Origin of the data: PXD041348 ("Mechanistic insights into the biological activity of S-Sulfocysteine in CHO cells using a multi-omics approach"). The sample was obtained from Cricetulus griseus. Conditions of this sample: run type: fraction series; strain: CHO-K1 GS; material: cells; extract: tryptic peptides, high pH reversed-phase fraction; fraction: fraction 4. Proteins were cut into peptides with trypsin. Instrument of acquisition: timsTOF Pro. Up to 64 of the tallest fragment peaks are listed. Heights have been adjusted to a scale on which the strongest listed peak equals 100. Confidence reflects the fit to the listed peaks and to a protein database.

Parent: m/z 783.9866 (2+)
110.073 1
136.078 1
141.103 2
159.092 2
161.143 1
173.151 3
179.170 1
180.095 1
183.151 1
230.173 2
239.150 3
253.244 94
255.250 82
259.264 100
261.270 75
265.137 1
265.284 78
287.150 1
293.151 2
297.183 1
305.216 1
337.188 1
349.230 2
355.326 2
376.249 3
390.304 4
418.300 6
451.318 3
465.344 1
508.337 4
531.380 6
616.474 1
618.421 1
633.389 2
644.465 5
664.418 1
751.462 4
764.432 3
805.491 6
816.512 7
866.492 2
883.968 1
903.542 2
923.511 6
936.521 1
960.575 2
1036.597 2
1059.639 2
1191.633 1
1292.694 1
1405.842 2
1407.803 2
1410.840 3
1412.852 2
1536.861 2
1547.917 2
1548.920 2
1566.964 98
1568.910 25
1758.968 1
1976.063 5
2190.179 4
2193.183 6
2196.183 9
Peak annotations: y1+ +K(tmtpro) at 451.318; y2+ +G at 508.337; y4+ +GV at 664.418; y5+ +S at 751.462; y6+ +D at 866.492; y7+ +G at 923.511; y8+ +L at 1036.597; b1+ +(tmtpro)-I at 418.300; b2+ +I at 531.380; b3+ +L at 644.465; b5+ +GD at 816.512; b6+ +S at 903.542; b7+ +G at 960.575; b8+ +V at 1059.639; a1+ at 390.304; a3+ at 616.474; p+ at 1566.964; cleaved tag at 305.216
Best match: (tmtpro)-IILGDSGVGK(tmtpro)
Posterior probability: 0.45
Runners-up: (tmtpro)-LLIGDSGVGK(tmtpro) (0.45)